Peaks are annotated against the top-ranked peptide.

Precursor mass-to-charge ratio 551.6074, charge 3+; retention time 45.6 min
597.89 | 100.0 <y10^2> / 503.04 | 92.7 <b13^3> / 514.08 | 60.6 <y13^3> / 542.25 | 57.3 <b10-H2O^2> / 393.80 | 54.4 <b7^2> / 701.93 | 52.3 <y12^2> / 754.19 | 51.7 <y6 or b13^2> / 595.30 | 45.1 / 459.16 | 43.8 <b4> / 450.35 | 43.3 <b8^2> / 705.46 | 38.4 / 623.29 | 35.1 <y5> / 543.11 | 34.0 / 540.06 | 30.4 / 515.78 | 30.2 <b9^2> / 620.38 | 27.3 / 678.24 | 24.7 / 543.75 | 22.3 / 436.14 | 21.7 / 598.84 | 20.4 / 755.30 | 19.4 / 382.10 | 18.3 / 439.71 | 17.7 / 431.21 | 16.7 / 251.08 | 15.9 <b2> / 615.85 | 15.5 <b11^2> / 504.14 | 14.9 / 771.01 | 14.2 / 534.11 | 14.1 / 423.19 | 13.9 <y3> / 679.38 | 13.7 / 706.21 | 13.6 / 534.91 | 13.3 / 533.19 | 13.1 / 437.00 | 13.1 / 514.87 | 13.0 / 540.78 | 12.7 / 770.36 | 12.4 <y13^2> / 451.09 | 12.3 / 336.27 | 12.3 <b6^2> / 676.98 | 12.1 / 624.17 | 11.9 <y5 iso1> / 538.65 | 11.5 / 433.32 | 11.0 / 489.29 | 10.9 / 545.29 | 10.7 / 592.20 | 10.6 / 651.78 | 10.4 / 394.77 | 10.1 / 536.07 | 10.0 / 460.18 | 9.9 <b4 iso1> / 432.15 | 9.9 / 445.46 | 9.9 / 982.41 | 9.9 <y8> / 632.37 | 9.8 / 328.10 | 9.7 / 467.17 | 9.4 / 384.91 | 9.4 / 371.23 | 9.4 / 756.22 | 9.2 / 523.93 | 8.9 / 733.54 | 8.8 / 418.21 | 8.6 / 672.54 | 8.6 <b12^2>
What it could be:
1. IHAHPDDIMAELYK [0.99]
Modifications: none | Formula: C74H113N19O22S | Theoretical neutral mass: 1651.8028 Da | Precursor mass error: -1.5 ppm | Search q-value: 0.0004 | Observed mass: 1651.800 Da | Residues the ladder does not order: A3-H4, P5-D6, A10-E11

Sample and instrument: Proteins were digested with trypsin. Fragmentation was carried out by CID. Fragment tolerance: 0.5 m/z.